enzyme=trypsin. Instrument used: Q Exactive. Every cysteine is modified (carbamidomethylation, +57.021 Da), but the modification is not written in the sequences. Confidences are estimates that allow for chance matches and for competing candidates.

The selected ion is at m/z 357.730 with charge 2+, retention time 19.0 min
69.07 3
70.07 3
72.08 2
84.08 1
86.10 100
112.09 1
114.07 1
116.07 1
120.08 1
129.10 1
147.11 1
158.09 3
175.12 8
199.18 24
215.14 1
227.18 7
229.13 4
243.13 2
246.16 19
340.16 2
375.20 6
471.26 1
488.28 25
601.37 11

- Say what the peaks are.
    147.11 y1
  488.28 y5
  601.37 y6
  227.18 b2
  129.10 y1-H2O
  471.26 y5-NH3
  199.18 a2
  72.08 Imm-V
  84.08 Imm-K-NH3
  86.10 Imm-L/I

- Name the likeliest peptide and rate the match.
  1. IIANVGK (strong, 90%)

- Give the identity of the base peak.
  The signal at m/z 86.10 corresponds to Imm-L/I, namely the immonium ion of leucine or isoleucine.

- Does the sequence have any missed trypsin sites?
  Zero.

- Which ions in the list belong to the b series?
  b2.

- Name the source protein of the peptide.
  Protein mono-ADP-ribosyltransferase PARP9 (Parp9, Q8CAS9), residues 170 to 176.